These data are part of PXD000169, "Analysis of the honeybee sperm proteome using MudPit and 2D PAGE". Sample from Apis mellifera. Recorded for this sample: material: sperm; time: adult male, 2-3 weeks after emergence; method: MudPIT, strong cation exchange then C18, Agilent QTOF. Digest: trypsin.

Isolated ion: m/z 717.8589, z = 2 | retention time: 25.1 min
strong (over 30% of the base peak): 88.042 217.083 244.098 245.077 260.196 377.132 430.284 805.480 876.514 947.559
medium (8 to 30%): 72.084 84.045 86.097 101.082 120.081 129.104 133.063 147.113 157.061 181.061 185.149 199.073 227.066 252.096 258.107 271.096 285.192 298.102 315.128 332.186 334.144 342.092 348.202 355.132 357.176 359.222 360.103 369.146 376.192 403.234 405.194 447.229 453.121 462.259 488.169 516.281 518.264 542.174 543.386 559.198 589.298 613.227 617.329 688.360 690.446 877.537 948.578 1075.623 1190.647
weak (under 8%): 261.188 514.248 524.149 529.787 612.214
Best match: DEDQAADFLAVLK, probability 99%
Modified residues: none; Molecular formula: C63H99N15O23; Monoisotopic mass: 1433.7038 Da; Share of listed intensity explained: 60%; Species: Apis mellifera; Measured neutral mass: 1433.703 Da; Cleavage: one end was not made by the enzyme
Peak identities:
mz,ion
147.113,y(1)
260.196,y(2)
543.386,y(5)
690.446,y(6)
805.480,y(7)
403.234,y(7)++
876.514,y(8)
947.559,y(9)
1075.623,y(10)
1190.647,y(11)
245.077,b(2)
360.103,b(3)
488.169,b(4)
559.198,b(5)
129.104,y(1)-H2O
529.787,y(10)-NH3++
227.066,b(2)-H2O
342.092,b(3)-H2O
542.174,b(5)-NH3
612.214,b(6)-H2O
88.042,a(1)
217.083,a(2)
258.107,internal AAD
315.128,internal DQA
334.144,internal ADF
376.192,internal DFL
447.229,internal ADFL
84.045,Imm-E-H2O
86.097,Imm-L/I
120.081,Imm-F
948.578,y(9) isotope